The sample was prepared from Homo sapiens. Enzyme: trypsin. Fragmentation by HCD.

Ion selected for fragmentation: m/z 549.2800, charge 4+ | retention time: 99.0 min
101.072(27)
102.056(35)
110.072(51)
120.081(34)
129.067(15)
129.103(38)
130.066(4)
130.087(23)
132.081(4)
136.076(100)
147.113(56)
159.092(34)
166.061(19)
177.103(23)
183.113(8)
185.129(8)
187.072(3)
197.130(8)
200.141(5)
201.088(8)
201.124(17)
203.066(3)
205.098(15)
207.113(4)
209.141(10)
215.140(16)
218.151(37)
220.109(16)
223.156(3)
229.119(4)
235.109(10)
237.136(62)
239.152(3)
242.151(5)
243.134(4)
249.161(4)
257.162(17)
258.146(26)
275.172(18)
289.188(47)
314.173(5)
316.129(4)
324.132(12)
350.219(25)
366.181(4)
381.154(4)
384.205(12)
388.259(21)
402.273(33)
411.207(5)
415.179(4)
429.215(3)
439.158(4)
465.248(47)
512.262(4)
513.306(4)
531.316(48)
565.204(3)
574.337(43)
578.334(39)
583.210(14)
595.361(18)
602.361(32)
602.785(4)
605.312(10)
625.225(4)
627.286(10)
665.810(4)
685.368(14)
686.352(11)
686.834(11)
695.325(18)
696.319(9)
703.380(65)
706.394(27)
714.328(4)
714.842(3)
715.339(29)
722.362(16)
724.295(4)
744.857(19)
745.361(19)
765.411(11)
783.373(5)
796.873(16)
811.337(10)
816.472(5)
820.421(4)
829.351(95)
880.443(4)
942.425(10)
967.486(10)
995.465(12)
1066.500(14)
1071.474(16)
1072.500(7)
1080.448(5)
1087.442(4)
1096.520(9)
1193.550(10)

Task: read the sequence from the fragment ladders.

The precursor appears at m/z 549.2800 with charge 4+; its neutral mass is 2193.091 Da.

y series read C-terminus first; origin at water plus a proton (19.018):
y1 147.113: +128.095 = K
y2 218.151: +71.038 = A
y3 289.188: +71.037 = A
y4 402.273: +113.085 = L/I
y5 531.316: +129.043 = E
y6 602.361: +71.045 = A
y7 765.411: +163.050 = Y
y8 880.443: +115.032 = D
y9 995.465: +115.022 = a mass that would fit D
y10 1066.500: +71.035 = A
Taking the last y ion from MH+ leaves 1127.60 = an unassigned stretch

b series from the N-terminal end, starting value H+ (1.007):
b2 237.136: +236.129 = maybe H + V; order not shown
b3 350.219: +113.083 = L/I
b4 465.248: +115.029 = D
b5 578.334: +113.086 = L/I
b6 706.394: +128.060 = Q

Across the two ladders, b 706.394 to the complement of y 1066.500: 422.21 = an unassigned stretch

These singly charged ions give only part of the sequence: [236.129]LDLQ[422.21]A[115.022]DYAELAAK. L = Leu or Ile.

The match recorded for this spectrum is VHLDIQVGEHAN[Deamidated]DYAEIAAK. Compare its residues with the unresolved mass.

Gap 236.129 -> VH (236.127)
Gap 422.21 -> VGEH (422.191)
Gap 115.022 -> N[Deamidated] (115.027)
Calculated mass 2193.070 Da; observed 2193.091 Da.

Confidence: high, 90%
Labelled peaks: imm Y (136.08), b2 (237.14), y1 (147.11), imm H (110.07), y5 (531.32), y3 (289.19), b4 (465.25), b5 (578.33), y1-H2O (129.10), y2 (218.15), imm E (102.06), y4 (402.27), y6 (602.36), b13++ (715.34), imm Q (101.07), b6 (706.39), b3 (350.22), y1-NH3 (130.09), y14++ isotope (745.36), y14++ (744.86), y13++ (695.33), y2-NH3 (201.12), b14++ (796.87), internal-EI-CO (215.14), y10 (1066.50), y9 (995.47), internal-GEH (324.13), y7 (765.41), a2 (209.14), internal-YA (235.11), internal-IA (185.13), internal-AE (201.09), internal-IQ (242.15), internal-AEI (314.17), y2-H2O (200.14), internal-HLD (366.18), internal-LD (229.12), y5-H2O (513.31), internal-HAN[Deamidated]D (439.16), y8 (880.44), internal-YA-CO (207.11), internal-EI (243.13), internal-GE (187.07)